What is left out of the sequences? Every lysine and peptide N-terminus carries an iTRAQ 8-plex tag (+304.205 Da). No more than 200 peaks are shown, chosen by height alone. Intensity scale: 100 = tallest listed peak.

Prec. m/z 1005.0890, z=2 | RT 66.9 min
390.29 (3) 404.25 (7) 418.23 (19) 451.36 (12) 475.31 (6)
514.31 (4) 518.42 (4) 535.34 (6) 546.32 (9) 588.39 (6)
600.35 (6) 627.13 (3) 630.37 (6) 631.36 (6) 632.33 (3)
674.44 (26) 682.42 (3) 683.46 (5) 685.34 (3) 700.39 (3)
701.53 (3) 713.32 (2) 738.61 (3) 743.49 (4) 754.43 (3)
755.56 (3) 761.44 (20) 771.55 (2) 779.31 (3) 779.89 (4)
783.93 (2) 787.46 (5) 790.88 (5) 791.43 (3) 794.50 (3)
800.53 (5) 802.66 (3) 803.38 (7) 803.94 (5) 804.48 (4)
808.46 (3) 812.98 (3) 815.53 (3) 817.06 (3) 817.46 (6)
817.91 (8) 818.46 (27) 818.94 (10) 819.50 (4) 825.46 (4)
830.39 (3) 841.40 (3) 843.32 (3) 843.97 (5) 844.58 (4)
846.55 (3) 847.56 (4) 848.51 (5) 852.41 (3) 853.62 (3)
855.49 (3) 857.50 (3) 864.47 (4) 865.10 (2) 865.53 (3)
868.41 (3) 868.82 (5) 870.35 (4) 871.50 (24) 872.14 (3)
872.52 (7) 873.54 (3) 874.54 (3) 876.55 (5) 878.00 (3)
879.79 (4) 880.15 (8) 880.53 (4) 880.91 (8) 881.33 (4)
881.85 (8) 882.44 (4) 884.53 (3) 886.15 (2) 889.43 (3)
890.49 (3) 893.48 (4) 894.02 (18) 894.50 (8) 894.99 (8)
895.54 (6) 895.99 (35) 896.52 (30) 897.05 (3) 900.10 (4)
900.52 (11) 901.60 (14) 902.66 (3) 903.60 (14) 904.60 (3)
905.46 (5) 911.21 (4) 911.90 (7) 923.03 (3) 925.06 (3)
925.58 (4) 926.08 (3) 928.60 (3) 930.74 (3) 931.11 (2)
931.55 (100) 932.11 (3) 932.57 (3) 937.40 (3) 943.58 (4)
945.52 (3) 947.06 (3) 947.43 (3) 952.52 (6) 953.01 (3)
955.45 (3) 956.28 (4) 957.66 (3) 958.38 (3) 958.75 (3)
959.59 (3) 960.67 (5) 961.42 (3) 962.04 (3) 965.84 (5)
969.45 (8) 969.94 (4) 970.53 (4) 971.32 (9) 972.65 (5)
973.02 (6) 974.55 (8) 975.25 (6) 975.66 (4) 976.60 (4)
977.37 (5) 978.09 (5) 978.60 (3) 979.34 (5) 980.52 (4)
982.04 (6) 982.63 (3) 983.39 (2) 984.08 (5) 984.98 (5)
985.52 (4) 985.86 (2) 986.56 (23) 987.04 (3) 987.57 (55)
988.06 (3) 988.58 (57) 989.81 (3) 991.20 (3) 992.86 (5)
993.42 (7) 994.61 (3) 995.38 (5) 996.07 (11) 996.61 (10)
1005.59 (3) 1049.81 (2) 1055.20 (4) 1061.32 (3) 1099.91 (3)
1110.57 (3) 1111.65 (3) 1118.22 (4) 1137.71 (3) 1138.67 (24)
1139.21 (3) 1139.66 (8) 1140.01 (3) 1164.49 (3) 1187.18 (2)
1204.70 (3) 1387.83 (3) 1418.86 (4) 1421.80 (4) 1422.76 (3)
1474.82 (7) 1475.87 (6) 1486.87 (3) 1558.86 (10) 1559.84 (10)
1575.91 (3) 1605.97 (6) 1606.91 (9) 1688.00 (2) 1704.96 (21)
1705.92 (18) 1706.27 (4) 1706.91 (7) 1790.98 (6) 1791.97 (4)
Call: VMGGGKPWHK 0.90
Modified residues: only the fixed ones
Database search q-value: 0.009
From protein: Cysteine and glycine-rich protein 3 (Csrp3, P50463)
Location: 133-142
Organism: Rattus norvegicus
Observed mass: 2008.163 Da
Residues the ladder does not order: G3-K6, P7-W8
Ion assignments:
* 404.25 = b1
* 451.36 = y1
* 535.34 = b2
* 588.39 = y2
* 631.36 = b4-18
* 632.33 = b4-18 iso1
* 871.50 = y4
* 996.07 = precursor-18^2
* 1138.67 = b6
* 1421.80 = b8
* 1422.76 = b8 iso1
* 1474.82 = y8
* 1475.87 = y8 iso1
* 1558.86 = b9
* 1559.84 = b9 iso1
* 1605.97 = y9

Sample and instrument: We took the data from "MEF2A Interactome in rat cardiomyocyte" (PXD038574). Biological source: Rattus norvegicus. The peptides result from digestion with trypsin. For these measurements the instrument was Orbitrap Fusion and fragmentation was done by CID. Low-resolution MS/MS; allow 0.5 m/z on fragment masses.